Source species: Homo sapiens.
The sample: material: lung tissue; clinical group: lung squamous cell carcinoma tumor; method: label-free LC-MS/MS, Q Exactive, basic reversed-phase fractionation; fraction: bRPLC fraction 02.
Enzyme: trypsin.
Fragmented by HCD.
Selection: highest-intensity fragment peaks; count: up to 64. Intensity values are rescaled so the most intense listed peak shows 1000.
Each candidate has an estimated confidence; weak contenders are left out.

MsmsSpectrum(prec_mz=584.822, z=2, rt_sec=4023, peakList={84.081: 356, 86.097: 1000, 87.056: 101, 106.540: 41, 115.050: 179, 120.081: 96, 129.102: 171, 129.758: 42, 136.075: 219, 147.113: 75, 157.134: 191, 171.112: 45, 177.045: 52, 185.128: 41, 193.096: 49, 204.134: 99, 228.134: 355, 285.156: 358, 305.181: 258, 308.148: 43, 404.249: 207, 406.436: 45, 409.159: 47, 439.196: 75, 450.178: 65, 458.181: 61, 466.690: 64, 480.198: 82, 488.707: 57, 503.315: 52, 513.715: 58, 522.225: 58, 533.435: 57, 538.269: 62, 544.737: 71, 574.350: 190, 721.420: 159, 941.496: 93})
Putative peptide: [+43.0058]-ALGYFAVVTGK [99%]
Modified residues: carbamylation on the N-terminus; Chemical formula: C55H85N13O15; Intensity explained: 77%; Protein: Dynamin-like GTPase OPA1, mitochondrial (OPA1, O60313); Position in protein: 495-505; Residues whose order the peaks leave open: none
Fragment ions: y1 = 147.113, y2 = 204.134, y3 = 305.181, y4 = 404.249, y5 = 503.315, y6 = 574.350, y7 = 721.420, y9 = 941.496, b1 = 115.050, b2 = 228.134, b3 = 285.156, y1-H2O = 129.102, a1 = 87.056, int LG = 171.112, int GYFA = 439.196, imm. K-NH3 = 84.081, imm. L/I = 86.097, imm. F = 120.081, imm. Y = 136.075